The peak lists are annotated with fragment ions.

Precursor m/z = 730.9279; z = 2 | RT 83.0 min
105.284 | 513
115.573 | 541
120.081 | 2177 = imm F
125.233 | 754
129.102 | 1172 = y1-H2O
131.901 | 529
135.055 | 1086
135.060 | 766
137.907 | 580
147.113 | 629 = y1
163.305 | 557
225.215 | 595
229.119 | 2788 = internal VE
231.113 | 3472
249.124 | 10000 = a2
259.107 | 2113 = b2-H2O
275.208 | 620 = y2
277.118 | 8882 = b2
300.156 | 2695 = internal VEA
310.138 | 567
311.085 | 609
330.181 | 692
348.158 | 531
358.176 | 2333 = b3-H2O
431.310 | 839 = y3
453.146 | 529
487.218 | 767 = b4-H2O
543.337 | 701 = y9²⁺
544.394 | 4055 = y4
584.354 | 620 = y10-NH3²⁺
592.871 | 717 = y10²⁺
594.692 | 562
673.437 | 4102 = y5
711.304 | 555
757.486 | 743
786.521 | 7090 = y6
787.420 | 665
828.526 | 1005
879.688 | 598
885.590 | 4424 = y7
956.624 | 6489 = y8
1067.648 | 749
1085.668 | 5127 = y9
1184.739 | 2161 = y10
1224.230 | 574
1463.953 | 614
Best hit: EFVEAVLELRKK 99%
Formula: C67H113N17O19; Share of listed intensity explained: 79%; Bonds covered: 10 of 11; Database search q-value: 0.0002; From protein: Core histone macro-H2A.1 (Macroh2a1, Q9QZQ8); Position in protein: 237-248; Observed mass: 1459.841 Da; Residues the ladder does not order: E1-F2

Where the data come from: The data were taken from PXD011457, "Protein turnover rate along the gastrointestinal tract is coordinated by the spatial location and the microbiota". Biological source: Mus musculus. Sample details: fraction: SAX fraction pH 11. Proteins were subjected to digestion with trypsin. Fragmentation | HCD.